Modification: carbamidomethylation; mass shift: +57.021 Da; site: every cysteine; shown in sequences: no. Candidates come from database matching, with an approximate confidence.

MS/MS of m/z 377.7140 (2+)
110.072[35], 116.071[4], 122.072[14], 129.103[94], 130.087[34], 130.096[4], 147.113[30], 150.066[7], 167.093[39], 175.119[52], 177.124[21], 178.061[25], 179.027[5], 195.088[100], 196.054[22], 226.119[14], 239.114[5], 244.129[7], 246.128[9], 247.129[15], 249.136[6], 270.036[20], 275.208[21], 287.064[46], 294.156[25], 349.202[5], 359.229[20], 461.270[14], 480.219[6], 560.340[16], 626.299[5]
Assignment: GHVADKK (99%)
Intensity explained: 59%
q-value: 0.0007
Measured neutral mass: 753.413 Da
Stretches of unproven order: A4-D5
Interpreted peaks:
b2: 195.09
y1-H2O: 129.10
a2: 167.09
imm H: 110.07
y1-NH3: 130.09
y1: 147.11
b3: 294.16
y2: 275.21
y5: 560.34
y4: 461.27
int. DK: 244.13
b5: 480.22
y6^2+: 349.20

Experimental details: Peptides were produced with trypsin as the protease. Acquisition details: instrument Q Exactive HF, fragmentation HCD.